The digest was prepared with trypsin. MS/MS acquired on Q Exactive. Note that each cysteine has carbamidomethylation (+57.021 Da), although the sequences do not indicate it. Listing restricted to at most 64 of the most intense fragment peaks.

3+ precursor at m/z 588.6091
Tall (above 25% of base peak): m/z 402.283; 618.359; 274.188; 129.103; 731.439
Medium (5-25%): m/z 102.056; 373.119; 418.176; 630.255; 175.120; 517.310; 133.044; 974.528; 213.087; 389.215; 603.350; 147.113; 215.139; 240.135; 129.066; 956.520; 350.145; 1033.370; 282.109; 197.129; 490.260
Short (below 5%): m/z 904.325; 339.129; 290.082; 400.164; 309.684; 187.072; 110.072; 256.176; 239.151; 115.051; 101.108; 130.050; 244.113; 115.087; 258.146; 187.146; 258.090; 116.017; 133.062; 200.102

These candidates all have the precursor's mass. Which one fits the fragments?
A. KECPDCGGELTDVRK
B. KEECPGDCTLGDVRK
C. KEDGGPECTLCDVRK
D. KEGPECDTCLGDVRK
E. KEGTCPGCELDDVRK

Candidate A.

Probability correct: 99%
Peaks accounted for: y1+ (147.11), y3+ (402.28), y4+ (517.31), y5+ (618.36), y5++ (309.68), y6+ (731.44), y9+ (974.53), b2+ (258.15), b3+ (418.18), b5+ (630.26), b8+ (904.33), b9+ (1033.37), y1-H2O+ (129.10), y9-H2O+ (956.52), b2-H2O+ (240.14), b3-H2O+ (400.16), a1+ (101.11), internal GG (115.05), internal GE (187.07), internal LT-CO (187.15), internal LT-H2O (197.13), internal PD (213.09), internal LT (215.14), internal VR (256.18), internal CP (258.09), internal EC (290.08), internal CPD (373.12), imm. E (102.06), imm. C(cam) (133.04)